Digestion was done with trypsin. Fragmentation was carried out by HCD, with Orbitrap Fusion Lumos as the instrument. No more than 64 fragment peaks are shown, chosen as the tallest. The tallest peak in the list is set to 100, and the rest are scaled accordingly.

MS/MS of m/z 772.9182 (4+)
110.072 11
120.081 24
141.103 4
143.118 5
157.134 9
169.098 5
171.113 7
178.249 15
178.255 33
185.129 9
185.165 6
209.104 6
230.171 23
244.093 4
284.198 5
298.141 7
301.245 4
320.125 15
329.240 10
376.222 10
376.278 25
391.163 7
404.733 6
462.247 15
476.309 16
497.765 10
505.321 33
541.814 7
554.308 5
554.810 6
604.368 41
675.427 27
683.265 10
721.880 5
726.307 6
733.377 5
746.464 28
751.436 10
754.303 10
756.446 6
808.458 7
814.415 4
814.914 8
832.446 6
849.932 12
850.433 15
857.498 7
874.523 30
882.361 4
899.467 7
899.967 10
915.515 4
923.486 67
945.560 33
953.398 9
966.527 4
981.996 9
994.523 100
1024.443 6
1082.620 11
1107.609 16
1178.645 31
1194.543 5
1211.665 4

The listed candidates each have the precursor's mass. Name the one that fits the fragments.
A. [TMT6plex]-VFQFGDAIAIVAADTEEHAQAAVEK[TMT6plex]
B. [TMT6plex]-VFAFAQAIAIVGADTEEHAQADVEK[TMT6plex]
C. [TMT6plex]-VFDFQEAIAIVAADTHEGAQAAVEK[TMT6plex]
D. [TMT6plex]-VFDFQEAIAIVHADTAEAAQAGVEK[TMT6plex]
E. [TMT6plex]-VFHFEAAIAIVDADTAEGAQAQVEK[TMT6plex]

Select A ([TMT6plex]-VFQFGDAIAIVAADTEEHAQAAVEK[TMT6plex]).

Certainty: 99%
Peaks accounted for: 994.523 [b7], 923.486 [b6], 604.368 [b3], 505.321 [y2], 945.560 [y7], 1178.645 [b9], 874.523 [y6], 746.464 [y5], 675.427 [y4], 376.278 [y1], 120.081 [imm(F)], 230.171 [whole tag], 476.309 [b2], 1107.609 [b8], 850.433 [y14^2+i], 320.125 [int. FGD], 849.932 [y14^2], 1082.620 [y8], 110.072 [imm(H)], 751.436 [b4], 899.967 [y15^2+i], 329.240 [b1], 157.134 [int. AI-CO], 185.129 [int. AI], 814.914 [y13^2+i], 857.498 [y6-NH3], 541.814 [y8^2], 391.163 [int. FGDA], 899.467 [y15^2], 808.458 [b5], 171.113 [int. VA], 209.104 [int. HA], 143.118 [int. VA-CO], 284.198 [int. AIV], 244.093 [int. GDA], 814.415 [y13^2], 966.527 [a7], 301.245 [a1], 1211.665 [y9]